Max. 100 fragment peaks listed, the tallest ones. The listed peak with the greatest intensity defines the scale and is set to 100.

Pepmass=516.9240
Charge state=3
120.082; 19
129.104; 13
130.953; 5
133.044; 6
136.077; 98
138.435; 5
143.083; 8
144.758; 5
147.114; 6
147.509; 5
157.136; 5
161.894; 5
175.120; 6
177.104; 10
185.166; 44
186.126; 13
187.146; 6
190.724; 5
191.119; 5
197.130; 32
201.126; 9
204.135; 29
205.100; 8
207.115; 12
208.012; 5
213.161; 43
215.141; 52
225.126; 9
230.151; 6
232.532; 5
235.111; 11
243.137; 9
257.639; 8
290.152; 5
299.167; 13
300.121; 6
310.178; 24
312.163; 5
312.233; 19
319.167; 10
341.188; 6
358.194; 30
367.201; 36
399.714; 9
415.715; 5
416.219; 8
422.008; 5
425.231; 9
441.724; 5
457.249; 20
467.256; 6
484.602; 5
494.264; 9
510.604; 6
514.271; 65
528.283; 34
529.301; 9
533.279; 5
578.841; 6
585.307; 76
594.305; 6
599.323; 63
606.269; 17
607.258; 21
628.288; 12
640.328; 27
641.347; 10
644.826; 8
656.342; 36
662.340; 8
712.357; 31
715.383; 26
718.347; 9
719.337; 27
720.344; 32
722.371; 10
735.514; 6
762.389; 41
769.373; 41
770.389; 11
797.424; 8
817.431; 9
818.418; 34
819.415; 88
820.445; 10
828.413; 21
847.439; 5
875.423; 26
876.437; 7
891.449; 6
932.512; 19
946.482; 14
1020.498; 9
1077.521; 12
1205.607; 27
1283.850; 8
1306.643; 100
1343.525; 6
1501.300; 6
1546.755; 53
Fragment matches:
y1 +K[Carbamidomethyl]: 204.135
y2 +Y: 367.201
y3 +F: 514.271
y3²⁺: 257.639
y4 +A: 585.307
y5 +A: 656.342
y6 +Y: 819.415
y9 +KEE: 1205.607
y10 +T: 1306.643
b2 +EI: 243.137
y1-H2O: 186.126
y9-H2O²⁺: 594.305
y10-H2O²⁺: 644.826
b2-H2O: 225.126
b6-H2O: 712.357
b7-H2O: 875.423
a2: 215.141
int. AAF: 290.152
imm. F: 120.082
imm. Y: 136.077
Proposed peptides:
#1 EITKEEYAAFYK[Carbamidomethyl] (confidence 0.65)
Neutral mass: 1547.750 Da

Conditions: The sample was sourced from Diplonema papillatum. Sample conditions: strain: ATCC 50162; material: cells; medium: ocean salt medium with 1% horse serum and 0.04% yeast extract; time: late exponential phase. Protease for the digest: trypsin. Spectra were acquired on LTQ Orbitrap Elite. These are deconvoluted peaks, so an ion of higher charge, the precursor included, can appear at its 1+ m/z.